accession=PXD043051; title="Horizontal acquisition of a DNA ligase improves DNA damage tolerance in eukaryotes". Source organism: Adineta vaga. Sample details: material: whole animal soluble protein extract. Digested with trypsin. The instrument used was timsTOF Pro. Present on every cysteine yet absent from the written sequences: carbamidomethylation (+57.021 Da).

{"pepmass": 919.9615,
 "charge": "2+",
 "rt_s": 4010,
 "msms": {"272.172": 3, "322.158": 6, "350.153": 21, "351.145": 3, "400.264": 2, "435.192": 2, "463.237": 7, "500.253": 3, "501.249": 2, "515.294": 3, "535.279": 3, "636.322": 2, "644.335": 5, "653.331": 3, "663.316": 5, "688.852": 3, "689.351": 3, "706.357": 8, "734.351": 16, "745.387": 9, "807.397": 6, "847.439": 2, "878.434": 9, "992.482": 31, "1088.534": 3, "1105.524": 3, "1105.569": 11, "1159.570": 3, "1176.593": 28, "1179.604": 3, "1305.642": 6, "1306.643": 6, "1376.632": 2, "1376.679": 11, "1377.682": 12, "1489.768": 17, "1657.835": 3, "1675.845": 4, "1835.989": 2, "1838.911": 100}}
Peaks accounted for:
m/z 272.172: y2 +PR
m/z 400.264: y3 +K
m/z 515.294: y4 +D
m/z 644.335: y5 +E
m/z 807.397: y6 +Y
m/z 878.434: y7 +A
m/z 992.482: y8 +N
m/z 1105.569: y9 +I
m/z 1176.593: y10 +A
m/z 1305.642: y11 +E
m/z 653.331: y11++
m/z 1376.679: y12 +A
m/z 688.852: y12++
m/z 1489.768: y13 +L
m/z 745.387: y13++
m/z 1675.845: y14 +W
m/z 350.153: b2 +YW
m/z 463.237: b3 +L
m/z 663.316: b5 +AE
m/z 734.351: b6 +A
m/z 847.439: b7 +I
m/z 1088.534: y9-NH3
m/z 1159.570: y10-NH3
m/z 1657.835: y14-H2O
m/z 322.158: a2
m/z 706.357: a6
m/z 1838.911: precursor
m/z 500.253: internal WLAE
m/z 689.351: y12++ isotope
m/z 1306.643: y11 isotope
m/z 1377.682: y12 isotope
ID: YWLAEAINAYEDKPR
Match confidence: 0.99
Elemental formula: C85H123N21O25; Calculated monoisotopic mass: 1837.8999 Da; Precursor error: +4.6 ppm; Explained intensity: 94%; Stretches of unproven order: P14-R15